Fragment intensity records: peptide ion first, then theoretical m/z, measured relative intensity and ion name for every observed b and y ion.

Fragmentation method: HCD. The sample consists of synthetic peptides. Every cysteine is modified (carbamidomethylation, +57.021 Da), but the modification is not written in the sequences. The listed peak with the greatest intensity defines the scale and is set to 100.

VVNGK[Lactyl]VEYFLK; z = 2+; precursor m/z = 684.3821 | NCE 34
147.113	19	y1
199.144	48	b2
260.197	26	y2
313.187	10	b3
370.208	4	b4
407.265	29	y3
499.781	3	y7²⁺
528.292	2	y8²⁺
570.325	43	b5
570.329	43	y4
699.371	46	y5
798.436	75	b7
798.440	75	y6
998.556	14	y7
1055.577	47	y8
1169.620	100	y9
1268.688	8	y10

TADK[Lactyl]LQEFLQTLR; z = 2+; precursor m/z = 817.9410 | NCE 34
173.092	16	b2
175.119	28	y1
288.119	10	b3
288.203	7	y2
389.251	18	y3
488.235	22	b4
517.309	20	y4
601.319	8	b5
630.393	22	y5
777.462	36	y6
906.504	44	y7
1034.563	100	y8
1147.647	60	y9
1347.763	6	y10
1462.790	10	y11

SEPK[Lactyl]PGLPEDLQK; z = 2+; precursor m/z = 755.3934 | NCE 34
147.113	12	y1
217.082	6	b2
275.171	4	y2
388.255	3	y3
498.772	3	y9²⁺
503.282	4	y4
514.251	3	b4
647.356	10	y11²⁺
729.378	30	y6
842.462	2	y7
878.462	2	b8
899.483	5	y8
996.536	100	y9
1196.652	6	y10
1293.705	3	y11

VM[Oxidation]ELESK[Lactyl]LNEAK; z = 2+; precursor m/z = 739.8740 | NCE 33
147.113	18	y1
218.150	27	y2
247.111	85	b2
347.193	14	y3
376.154	76	b3
461.235	50	y4
489.238	12	b4
574.320	39	y5
690.340	3	y11²⁺
774.436	19	y6
861.468	75	y7
905.428	3	b7
990.510	87	y8
1103.594	62	y9
1132.555	2	b9
1232.637	100	y10
1379.672	4	y11

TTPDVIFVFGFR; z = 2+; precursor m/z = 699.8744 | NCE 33
175.119	6	y1
203.103	13	b2
322.187	1	y2
379.209	10	y3
415.182	1	b4
514.251	1	b5
526.277	24	y4
598.827	4	y10²⁺
625.346	28	y5
772.414	100	y6
885.498	72	y7
984.567	40	y8
1099.594	37	y9
1196.646	65	y10
1297.694	1	y11

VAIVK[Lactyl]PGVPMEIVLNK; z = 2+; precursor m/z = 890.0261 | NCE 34
147.113	8	y1
171.113	22	b2
261.156	8	y2
284.197	56	b3
374.240	8	y3
383.265	14	b4
473.308	10	y4
583.381	6	b5
586.392	7	y5
598.839	2	y11²⁺
698.897	2	y12²⁺
715.435	3	y6
836.524	1	b8
846.475	1	y7
943.528	40	y8
1042.597	2	y9
1099.618	7	y10
1196.671	100	y11
1306.744	2	b12
1396.787	11	y12
1405.812	1	b13
1495.855	2	y13

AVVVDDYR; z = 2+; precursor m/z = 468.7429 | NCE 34
171.113	46	b2
175.119	35	y1
270.181	9	b3
338.182	100	y2
369.250	1	b4
383.690	1	y6²⁺
453.209	20	y3
568.236	34	y4
667.305	56	y5
766.373	73	y6
865.441	1	y7

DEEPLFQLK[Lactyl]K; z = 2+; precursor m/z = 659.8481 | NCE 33
147.113	25	y1
245.077	94	b2
347.229	33	y2
374.119	11	b3
460.313	28	y3
471.172	5	b4
473.292	36	y7²⁺
584.256	2	b5
588.372	24	y4
735.440	63	y5
848.524	26	y6
859.383	2	b7
945.577	100	y7
1074.619	9	y8

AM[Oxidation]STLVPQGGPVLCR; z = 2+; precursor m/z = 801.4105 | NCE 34
175.119	81	y1
219.080	100	b2
306.112	38	b3
407.159	28	b4
520.244	38	b5
619.312	19	b6
701.376	17	y6
758.398	29	y7

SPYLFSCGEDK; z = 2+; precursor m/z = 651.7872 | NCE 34
147.113	9	y1
185.092	45	b2
262.140	18	y2
348.155	52	b3
391.182	3	y3
448.204	20	y4
461.239	13	b4
608.234	22	y5
695.266	59	y6
842.335	100	y7
955.419	72	y8
1118.482	51	y9
1215.535	1	y10

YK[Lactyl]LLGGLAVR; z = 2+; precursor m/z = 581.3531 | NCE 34
175.119	15	y1
274.187	1	y2
345.224	2	y3
364.187	48	b2
458.309	1	y4
477.271	18	b3
499.821	1	y9²⁺
515.330	6	y5
572.352	44	y6
685.436	59	y7
798.520	100	y8
998.636	8	y9

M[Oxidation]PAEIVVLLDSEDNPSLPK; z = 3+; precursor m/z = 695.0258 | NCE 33
147.113	24	y1
244.166	100	y2
316.133	7	b3
357.250	9	y3
445.175	23	b4
541.334	35	y5
558.259	29	b5
655.377	12	y6
657.328	64	b6
756.396	92	b7
770.404	28	y7
869.480	41	b8
899.447	9	y8
982.564	10	b9
986.479	32	y9
1101.506	51	y10
1214.590	10	y11

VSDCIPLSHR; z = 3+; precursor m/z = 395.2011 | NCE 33
156.593	1	y2²⁺
175.119	14	y1
187.108	4	b2
200.109	1	y3²⁺
256.651	1	y4²⁺
302.135	3	b3
305.177	7	y5²⁺
312.178	4	y2
361.719	1	y6²⁺
399.210	18	y3
441.734	1	y7²⁺
462.165	2	b4
499.248	1	y8²⁺
505.242	1	b9²⁺
512.294	13	y4
542.764	1	y9²⁺
575.249	1	b5
609.347	100	y5
722.431	7	y6
882.461	4	y7
997.488	1	y8

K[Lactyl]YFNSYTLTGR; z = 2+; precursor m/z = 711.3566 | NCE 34
175.119	23	y1
232.140	10	y2
333.188	12	y3
364.187	19	b2
446.272	8	y4
511.255	14	b3
547.320	19	y5
710.383	12	y6
797.415	27	y7
911.458	40	y8
1058.526	100	y9
1221.590	32	y10